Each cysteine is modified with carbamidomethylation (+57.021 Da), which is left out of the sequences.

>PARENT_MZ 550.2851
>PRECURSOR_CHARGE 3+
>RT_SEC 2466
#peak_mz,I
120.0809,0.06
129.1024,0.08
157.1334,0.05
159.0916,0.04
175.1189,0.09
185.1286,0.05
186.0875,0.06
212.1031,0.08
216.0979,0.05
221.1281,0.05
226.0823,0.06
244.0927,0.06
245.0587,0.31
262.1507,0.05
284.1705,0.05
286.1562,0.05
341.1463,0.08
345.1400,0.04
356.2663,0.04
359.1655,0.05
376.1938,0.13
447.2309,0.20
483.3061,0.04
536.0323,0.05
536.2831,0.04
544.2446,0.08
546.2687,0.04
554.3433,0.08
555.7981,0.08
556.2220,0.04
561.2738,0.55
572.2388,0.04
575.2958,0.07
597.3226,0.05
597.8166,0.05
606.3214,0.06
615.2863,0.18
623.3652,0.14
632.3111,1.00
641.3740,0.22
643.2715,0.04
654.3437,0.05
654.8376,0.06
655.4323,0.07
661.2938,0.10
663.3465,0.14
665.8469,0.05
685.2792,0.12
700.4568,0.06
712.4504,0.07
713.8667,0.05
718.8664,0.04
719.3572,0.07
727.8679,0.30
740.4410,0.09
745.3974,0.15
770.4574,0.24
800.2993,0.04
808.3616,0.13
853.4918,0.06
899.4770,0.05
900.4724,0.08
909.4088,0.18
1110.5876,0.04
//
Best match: VRGAVASVTFDDFHK 99%
PTMs: none
Elemental formula: C74H113N21O22
Monoisotopic mass: 1647.8369 Da
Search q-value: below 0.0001
From protein: Major vault protein (Mvp, Q9EQK5)
Residues: 579-593
Organism: Mus musculus
Observed mass: 1647.833 Da
Order taken from the database: V1-V5, D12-F13, H14-K15
Explained peaks: y2 +HK 284.1705, y4 +DF 546.2687, y5 +D 661.2938, y6 +F 808.3616, y7 +T 909.4088, b5 483.3061, b6 +A 554.3433, b7 +S 641.3740, b8 +V 740.4410, y1-H2O 129.1024, b2-NH3 2+ 120.0809, b7-H2O 623.3652, a8 712.4504

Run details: Sample origin: Mus musculus. The study profiles the protein composition of 80S monosomes purified from nine adult mouse tissues to look for tissue-specific ribosome heterogeneity. It also profiles testes at 1, 2, 3 and 4 weeks after birth to follow ribosome composition during testis development. The sample: material: liver; time: adult; extract: 80S ribosome (monosome) proteins. The digesting enzyme was trypsin. MS2 spectra: HCD, acquired on Orbitrap Fusion Lumos.